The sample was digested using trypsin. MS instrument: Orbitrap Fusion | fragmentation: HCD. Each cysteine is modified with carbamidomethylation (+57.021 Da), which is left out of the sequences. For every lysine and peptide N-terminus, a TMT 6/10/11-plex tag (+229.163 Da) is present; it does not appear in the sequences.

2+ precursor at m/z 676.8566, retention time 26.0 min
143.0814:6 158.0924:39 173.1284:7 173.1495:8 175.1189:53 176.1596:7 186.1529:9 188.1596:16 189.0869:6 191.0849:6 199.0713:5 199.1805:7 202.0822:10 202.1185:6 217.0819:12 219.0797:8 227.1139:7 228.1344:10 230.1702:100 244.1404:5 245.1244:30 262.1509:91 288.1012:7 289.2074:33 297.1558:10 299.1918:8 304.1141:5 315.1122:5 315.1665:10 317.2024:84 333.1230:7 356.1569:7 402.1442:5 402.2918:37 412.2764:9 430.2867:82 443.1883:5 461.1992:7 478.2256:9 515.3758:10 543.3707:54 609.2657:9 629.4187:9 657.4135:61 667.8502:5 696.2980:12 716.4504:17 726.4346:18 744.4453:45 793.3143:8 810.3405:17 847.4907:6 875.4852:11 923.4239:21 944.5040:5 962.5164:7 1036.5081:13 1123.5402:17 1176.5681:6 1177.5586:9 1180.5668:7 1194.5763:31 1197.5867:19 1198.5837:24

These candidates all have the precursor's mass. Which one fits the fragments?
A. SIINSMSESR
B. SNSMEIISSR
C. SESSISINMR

A, sequence SIINSMSESR.

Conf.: 0.99
Fragment matches:
- y1-NH3, 158.0924
- y1, 175.1189
- internal-SE-CO, 189.0869
- internal-SM-CO, 191.0849
- internal-SE-H2O, 199.0713
- internal-NS, 202.0822
- internal-SE, 217.0819
- internal-SM, 219.0797
- internal-IN, 228.1344
- cleaved tag, 230.1702
- y2-H2O, 244.1404
- y2-NH3, 245.1244
- y2, 262.1509
- a1, 289.2074
- internal-INS-H2O, 297.1558
- internal-SES, 304.1141
- internal-NSM-H2O, 315.1122
- internal-INS, 315.1665
- b1, 317.2024
- internal-NSM, 333.1230
- a2, 402.2918
- b2-H2O, 412.2764
- b2, 430.2867
- y4-NH3, 461.1992
- y4, 478.2256
- a3, 515.3758
- b3, 543.3707
- y5, 609.2657
- a4, 629.4187
- b4, 657.4135
- parent-H2O++, 667.8502
- y6, 696.2980
- a5, 716.4504
- b5-H2O, 726.4346
- b5, 744.4453
- y7-NH3, 793.3143
- y7, 810.3405
- a6, 847.4907
- b6, 875.4852
- y8, 923.4239
- b7-H2O, 944.5040
- b7, 962.5164
- y9, 1036.5081